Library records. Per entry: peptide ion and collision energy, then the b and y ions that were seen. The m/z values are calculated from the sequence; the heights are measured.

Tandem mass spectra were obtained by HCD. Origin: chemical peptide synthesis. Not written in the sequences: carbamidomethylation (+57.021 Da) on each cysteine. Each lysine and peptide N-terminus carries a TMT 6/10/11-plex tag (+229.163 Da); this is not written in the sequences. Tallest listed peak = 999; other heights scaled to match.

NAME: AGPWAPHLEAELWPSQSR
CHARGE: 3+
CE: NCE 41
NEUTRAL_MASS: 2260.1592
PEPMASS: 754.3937
m/z  intensidade  atribuição
175.119  110  y1
262.151  30  y2
301.207  100  b1
358.229  210  b2
390.210  20  y3
455.282  50  b3
473.758  320  b7++
477.242  60  y4
530.300  70  b8++
574.294  320  y5
594.822  150  b9++
630.340  70  b10++
641.361  500  b4
694.862  50  b11++
712.398  999  b5
760.374  150  y6
809.451  30  b6
873.458  120  y7
946.510  20  b7
1002.500  50  y8
1073.537  130  y9
1202.580  130  y10
1315.664  90  y11
1452.723  20  y12
1549.776  10  y13

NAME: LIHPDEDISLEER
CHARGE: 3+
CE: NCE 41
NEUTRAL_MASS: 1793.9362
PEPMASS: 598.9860
m/z  intensidade  atribuição
175.119  340  y1
297.202  80  b3++
304.162  280  y2
343.254  809  b1
403.242  220  b5++
433.204  60  y3
456.338  999  b2
467.763  50  b6++
525.277  250  b7++
546.288  70  y4
593.397  410  b3
633.320  340  y5
746.404  310  y6
861.431  170  y7
990.474  190  y8
1105.501  250  y9
1202.554  100  y10

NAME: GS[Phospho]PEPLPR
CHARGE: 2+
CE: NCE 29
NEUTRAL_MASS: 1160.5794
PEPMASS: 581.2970
m/z  intensidade  atribuição
175.119  80  y1
272.172  270  y2
287.192  50  b1
385.256  10  y3
454.190  659  b2
482.309  999  y4
680.285  370  b4
708.404  849  y6
890.422  100  b6

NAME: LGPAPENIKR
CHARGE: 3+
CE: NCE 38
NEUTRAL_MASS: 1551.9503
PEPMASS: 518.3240
m/z  intensidade  atribuição
175.119  410  y1
266.692  30  y2++
323.234  40  y3++
343.254  290  b1
380.256  539  y4++
400.276  370  b2
493.303  200  y6++
497.328  30  b3
528.822  40  y7++
532.377  20  y2
568.366  649  b4
577.348  310  y8++
605.859  999  y9++
689.927  240  b9++
759.504  30  y4
794.461  140  b6
888.546  10  y5
908.504  60  b7
985.599  80  y6
1021.588  10  b8
1056.636  40  y7
1210.711  20  y9

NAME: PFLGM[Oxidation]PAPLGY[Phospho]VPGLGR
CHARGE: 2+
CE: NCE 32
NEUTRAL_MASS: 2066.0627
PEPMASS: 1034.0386
m/z  intensidade  atribuição
175.119  210  y1
232.140  290  y2
327.223  30  b1
345.224  110  y3
402.246  60  y4
474.291  559  b2
499.299  999  y5
554.781  30  y10++
587.375  739  b3
598.367  140  y6
644.397  559  b4
791.432  589  b5
841.397  40  y7
888.485  20  b6
898.418  160  y8
959.522  320  b7
1011.502  60  y9
1108.555  500  y10
1169.659  70  b9
1179.592  100  y11
1226.681  30  b10
1276.645  829  y12
1423.680  30  y13
1469.710  40  b11
1480.702  160  y14
1568.779  140  b12
1593.786  30  y15

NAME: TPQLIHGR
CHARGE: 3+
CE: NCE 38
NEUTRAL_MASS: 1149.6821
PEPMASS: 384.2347
m/z  intensidade  atribuição
175.119  410  y1
185.103  320  y3++
232.140  320  y2
241.645  30  y4++
331.218  999  b1
369.199  739  y3
428.271  20  b2
482.283  350  y4
556.329  709  b3
595.367  140  y5
669.413  140  b4
723.426  20  y6

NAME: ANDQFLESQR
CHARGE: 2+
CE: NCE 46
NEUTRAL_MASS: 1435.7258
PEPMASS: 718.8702
m/z  intensidade  atribuição
175.119  809  y1
301.207  260  b1
303.178  70  y2
390.210  350  y3
415.250  190  b2
519.252  50  y4
530.277  999  b3
632.336  60  y5
658.336  739  b4
779.405  50  y6
805.404  270  b5
907.463  160  y7
918.488  40  b6
1047.531  30  b7
1136.533  20  y9